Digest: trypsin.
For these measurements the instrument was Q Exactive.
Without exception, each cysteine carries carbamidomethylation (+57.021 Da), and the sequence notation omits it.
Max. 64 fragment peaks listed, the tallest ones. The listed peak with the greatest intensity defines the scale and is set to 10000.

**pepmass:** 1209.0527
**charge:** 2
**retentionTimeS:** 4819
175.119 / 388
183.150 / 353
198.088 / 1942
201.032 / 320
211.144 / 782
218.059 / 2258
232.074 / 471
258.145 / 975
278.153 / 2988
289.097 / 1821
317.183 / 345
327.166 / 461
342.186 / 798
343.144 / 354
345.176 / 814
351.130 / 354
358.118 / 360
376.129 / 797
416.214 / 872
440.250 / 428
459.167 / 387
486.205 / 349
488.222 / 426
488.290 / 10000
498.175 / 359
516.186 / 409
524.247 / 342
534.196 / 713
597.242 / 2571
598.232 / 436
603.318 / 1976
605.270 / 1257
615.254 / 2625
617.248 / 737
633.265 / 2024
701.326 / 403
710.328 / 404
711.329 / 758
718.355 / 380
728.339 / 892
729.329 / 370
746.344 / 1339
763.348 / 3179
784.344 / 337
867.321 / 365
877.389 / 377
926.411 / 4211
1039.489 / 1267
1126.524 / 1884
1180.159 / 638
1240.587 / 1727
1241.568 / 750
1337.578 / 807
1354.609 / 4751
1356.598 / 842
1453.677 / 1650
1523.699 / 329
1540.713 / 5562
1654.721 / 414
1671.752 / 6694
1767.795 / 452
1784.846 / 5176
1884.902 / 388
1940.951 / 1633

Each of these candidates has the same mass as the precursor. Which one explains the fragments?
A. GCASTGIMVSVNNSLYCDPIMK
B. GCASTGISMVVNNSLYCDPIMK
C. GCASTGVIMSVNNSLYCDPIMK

(C)
Matching b and y ions: 17 for A, 15 for B and 19 for C.

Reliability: 99%
Ion assignments:
278.153 → y2
488.290 → y4
603.318 → y5
763.348 → y6
926.411 → y7
1039.489 → y8
1126.524 → y9
1354.609 → y11
1453.677 → y12
1540.713 → y13
1671.752 → y14
1784.846 → y15
218.059 → b2
289.097 → b3
376.129 → b4
534.196 → b6
633.265 → b7
746.344 → b8
877.389 → b9
1337.578 → y11-17
1523.699 → y13-17
1654.721 → y14-17
1767.795 → y15-17
358.118 → b4-18
459.167 → b5-18
516.186 → b6-18
615.254 → b7-18
728.339 → b8-18
605.270 → a7
718.355 → a8
183.150 → int PI-28
211.144 → int PI
232.074 → int CA
258.145 → int TGV
342.186 → int PIM
345.176 → int STGV
486.205 → int CDPI